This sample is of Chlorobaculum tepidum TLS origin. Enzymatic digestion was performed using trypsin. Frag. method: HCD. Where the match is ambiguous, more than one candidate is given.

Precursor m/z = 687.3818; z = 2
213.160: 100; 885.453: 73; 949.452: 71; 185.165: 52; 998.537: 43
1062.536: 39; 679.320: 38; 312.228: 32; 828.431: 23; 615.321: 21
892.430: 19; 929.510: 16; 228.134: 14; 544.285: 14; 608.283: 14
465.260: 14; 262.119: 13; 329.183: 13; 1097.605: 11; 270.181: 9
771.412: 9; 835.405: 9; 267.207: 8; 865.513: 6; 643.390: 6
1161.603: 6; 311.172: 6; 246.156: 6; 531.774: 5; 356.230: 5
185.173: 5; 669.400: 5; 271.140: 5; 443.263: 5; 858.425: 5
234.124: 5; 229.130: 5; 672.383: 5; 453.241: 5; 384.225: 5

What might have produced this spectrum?
VLVLGGGVAGM(+15.99)SAAR (0.99)

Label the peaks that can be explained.
213.16 (b2); 885.45 (y11-CH4SO); 949.45 (y11); 185.17 (a2); 998.54 (y12-CH4SO); 1062.54 (y12); 679.32 (y7); 312.23 (b3); 828.43 (y10-CH4SO); 615.32 (y7-CH4SO); 892.43 (y10); 228.13 (internal LGG); 544.29 (y6-CH4SO); 608.28 (y6); 1097.61 (y13-CH4SO); 270.18 (internal VLG); 771.41 (y9-CH4SO); 835.41 (y9); 1161.60 (y13); 246.16 (y2); 531.77 (y12^2+); 271.14 (internal GGGV); 229.13 (y2-NH3)